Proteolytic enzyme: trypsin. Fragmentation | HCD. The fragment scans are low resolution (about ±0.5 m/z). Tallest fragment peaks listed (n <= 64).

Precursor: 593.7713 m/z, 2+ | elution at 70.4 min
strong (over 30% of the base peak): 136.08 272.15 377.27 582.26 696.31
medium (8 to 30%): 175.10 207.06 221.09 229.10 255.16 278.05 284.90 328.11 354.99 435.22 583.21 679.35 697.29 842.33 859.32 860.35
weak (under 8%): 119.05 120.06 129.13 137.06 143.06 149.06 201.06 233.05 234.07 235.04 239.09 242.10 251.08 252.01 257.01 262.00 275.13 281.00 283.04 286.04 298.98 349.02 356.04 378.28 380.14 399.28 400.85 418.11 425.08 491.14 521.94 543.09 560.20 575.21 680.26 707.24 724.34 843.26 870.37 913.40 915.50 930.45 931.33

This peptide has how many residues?
Residue count: 9.

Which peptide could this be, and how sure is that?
{"C[+39.9949]LAYNFYPR": "good, 90%"}

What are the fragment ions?
120.06 is F immonium | 136.08 is Y immonium | 175.10 is y1 | 229.10 is a2 | 239.09 is b2-18 | 255.16 is y2-17 | 257.01 is b2 | 272.15 is y2 | 328.11 is b3 | 418.11 is y3-17 | 435.22 is y3 | 491.14 is b4 | 582.26 is y4 | 583.21 is y4 iso1 | 679.35 is y5-17 | 680.26 is y5-17 iso1 | 696.31 is y5 | 697.29 is y5 iso1 | 842.33 is y6-17 | 843.26 is y6-17 iso1 | 859.32 is y6 | 860.35 is y6 iso1 | 913.40 is y7-17 | 930.45 is y7 | 931.33 is y7 iso1

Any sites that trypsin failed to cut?
No.

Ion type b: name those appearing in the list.
b2, b3 and b4.

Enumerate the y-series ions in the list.
y1, y2, y3, y4, y5, y6 and y7.